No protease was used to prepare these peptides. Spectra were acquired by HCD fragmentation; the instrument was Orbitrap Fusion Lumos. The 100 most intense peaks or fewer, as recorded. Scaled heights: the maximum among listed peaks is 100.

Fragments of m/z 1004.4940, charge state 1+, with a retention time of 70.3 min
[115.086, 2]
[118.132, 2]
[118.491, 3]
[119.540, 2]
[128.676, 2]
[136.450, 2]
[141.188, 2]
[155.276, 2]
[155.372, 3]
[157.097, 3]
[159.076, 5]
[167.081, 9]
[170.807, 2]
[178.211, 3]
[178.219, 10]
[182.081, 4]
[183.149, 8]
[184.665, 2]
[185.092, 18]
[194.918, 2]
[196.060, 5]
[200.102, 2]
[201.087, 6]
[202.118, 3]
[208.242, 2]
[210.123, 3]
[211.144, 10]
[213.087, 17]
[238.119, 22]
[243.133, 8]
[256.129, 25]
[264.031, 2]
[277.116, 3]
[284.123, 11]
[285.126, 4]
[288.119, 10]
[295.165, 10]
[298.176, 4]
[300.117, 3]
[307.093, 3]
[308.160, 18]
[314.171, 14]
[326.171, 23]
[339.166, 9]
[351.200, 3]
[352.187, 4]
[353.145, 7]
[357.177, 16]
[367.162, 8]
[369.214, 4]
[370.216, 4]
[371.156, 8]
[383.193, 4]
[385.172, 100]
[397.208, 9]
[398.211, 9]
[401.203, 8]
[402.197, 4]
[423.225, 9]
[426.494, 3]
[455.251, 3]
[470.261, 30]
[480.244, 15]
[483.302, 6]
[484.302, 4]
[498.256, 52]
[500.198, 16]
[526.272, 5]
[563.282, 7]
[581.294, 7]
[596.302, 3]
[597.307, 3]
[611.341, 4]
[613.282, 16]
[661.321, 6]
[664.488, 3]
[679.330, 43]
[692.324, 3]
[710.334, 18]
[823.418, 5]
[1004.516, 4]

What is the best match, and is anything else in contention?
DPLPSAELY
Certainty: secure

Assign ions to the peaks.
182.081: y(1), 185.092: a(2), 213.087: b(2), 238.119: PSA-H2O internal, 256.129: PSA internal, 288.119: SAE internal, 295.165: y(2), 298.176: a(3), 314.171: AEL internal, 326.171: b(3), 369.214: LPSA internal, 385.172: PSAE internal, 401.203: SAEL internal, 423.225: b(4), 498.256: PSAEL internal, 563.282: b(6)-H2O, 581.294: b(6), 661.321: y(6)-H2O, 679.330: y(6), 692.324: b(7)-H2O, 710.334: b(7), 823.418: b(8)

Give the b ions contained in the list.
b2, b3, b4, b6, b7 and b8.

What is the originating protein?
Probable bifunctional dTTP/UTP pyrophosphatase/methyltransferase protein (ASMTL, O95671), residues 513 to 521.

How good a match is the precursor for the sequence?
From the calculated m/z, 1004.4935, an error of +0.5 ppm follows.